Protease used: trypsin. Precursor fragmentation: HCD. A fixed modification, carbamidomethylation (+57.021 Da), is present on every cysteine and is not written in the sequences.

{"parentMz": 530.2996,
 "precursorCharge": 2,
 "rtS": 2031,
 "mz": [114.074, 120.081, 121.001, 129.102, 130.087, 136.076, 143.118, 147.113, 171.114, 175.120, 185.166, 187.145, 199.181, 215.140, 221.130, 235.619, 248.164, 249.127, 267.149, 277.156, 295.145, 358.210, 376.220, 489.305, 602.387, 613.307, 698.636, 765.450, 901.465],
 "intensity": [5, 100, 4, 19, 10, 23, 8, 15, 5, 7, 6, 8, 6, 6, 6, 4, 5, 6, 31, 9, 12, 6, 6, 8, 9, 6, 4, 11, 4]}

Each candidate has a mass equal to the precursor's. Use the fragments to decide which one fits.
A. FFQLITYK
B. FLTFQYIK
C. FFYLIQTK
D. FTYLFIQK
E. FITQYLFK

C, namely FFYLIQTK. In terms of matched b and y ions, the counts are 3 for A, 1 for B, 7 for C, 2 for D and 1 for E.

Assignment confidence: 0.99
Identified fragments: [(120.081, "imm. F"), (129.102, "y(1)-H2O"), (130.087, "y(1)-NH3"), (136.076, "imm. Y"), (147.113, "y(1)"), (248.164, "y(2)"), (267.149, "a(2)"), (277.156, "internal-YL"), (295.145, "b(2)"), (358.210, "y(3)-H2O"), (376.220, "y(3)"), (489.305, "y(4)"), (602.387, "y(5)"), (765.450, "y(6)")]